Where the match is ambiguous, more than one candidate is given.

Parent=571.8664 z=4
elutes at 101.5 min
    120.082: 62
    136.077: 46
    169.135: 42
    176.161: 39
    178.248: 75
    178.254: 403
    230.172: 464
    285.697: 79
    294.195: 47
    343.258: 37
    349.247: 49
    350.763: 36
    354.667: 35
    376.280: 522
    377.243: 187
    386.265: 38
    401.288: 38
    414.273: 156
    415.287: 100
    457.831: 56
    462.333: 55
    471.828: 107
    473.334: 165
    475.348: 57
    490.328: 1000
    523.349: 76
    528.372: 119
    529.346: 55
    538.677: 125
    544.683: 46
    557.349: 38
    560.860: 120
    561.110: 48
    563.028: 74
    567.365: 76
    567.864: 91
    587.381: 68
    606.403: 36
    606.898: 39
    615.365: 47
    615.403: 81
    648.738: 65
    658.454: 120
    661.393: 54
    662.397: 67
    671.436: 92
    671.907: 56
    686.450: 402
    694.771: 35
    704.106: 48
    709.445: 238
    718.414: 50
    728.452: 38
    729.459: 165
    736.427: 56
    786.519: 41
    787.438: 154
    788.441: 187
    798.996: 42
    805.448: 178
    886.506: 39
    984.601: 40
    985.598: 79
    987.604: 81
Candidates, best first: {"(tmt)-LK(tmt)EILSSLDRTPPK(tmt)": 0.99}
PTMs: a TMT 6/10/11-plex tag on the N-terminus, a TMT 6/10/11-plex tag on K2 and a TMT 6/10/11-plex tag on K14
Formula: C95[13C]12H185N22[15N]3O28
Precursor mass error: +10.1 ppm
Explained intensity: 35%
Cleavages seen: 11 of 13
Observed mass: 2283.436 Da
Residues whose order the peaks leave open: L8-D9
Fragment matches: 230.172 cleaved tag | 285.697 y3(2+) | 343.258 b1 | 350.763 b2(2+) | 376.280 y1 | 414.273 y5(2+) | 415.287 b3(2+) | 471.828 b4(2+) | 473.334 y2 | 528.372 b5(2+) | 538.677 b10(3+) | 567.365 prec-H2O(4+) | 606.403 b7-H2O(2+) | 615.365 y9(2+) | 615.403 b7(2+) | 671.436 y4 | 671.907 y10(2+) | 728.452 y11(2+) | 729.459 b9(2+) | 798.996 b10-NH3(2+)

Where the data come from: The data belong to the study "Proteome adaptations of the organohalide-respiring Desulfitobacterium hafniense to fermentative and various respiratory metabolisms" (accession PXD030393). The sample originates from Desulfitobacterium hafniense DCB-2. Sample details: strain: DCB-2; material: cells; extract: OFF-Gel peptide fraction; fraction: 11. The protease here was trypsin. Instrument = Orbitrap Fusion Lumos; fragmentation = HCD.